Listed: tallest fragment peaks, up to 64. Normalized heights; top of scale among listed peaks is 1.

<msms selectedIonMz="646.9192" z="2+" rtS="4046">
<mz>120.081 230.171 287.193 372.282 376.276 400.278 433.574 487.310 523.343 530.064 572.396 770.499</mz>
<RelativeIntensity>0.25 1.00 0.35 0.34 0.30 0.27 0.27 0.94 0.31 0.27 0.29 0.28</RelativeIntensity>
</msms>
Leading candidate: [TMT6plex]-GLSIVAFK[TMT6plex]
Estimated confidence: confident
Modified residues: a TMT 6/10/11-plex tag on the N-terminus and a TMT 6/10/11-plex tag on K8 | Molecular formula: C56[13C]8H107N11[15N]2O14 | Calculated monoisotopic mass: 1291.8270 Da | Backbone bonds with an ion: 5 of 7 | Species: Danio rerio | Measured neutral mass: 1291.824 Da
Identified fragments: 120.081 [F immonium], 230.171 [whole tag], 287.193 [b1], 372.282 [a2], 376.276 [y1], 400.278 [b2], 487.310 [b3], 523.343 [y2], 770.499 [b6]

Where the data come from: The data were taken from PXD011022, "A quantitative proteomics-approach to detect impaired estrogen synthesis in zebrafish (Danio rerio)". Source species: Danio rerio. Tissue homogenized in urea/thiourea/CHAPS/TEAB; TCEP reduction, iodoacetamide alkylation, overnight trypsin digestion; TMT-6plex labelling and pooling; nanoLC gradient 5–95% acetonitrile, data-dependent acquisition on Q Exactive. Experimental condition: material: testis; time: 21 days exposure. Peptides were generated by digestion with trypsin. The measurements were made on Q Exactive.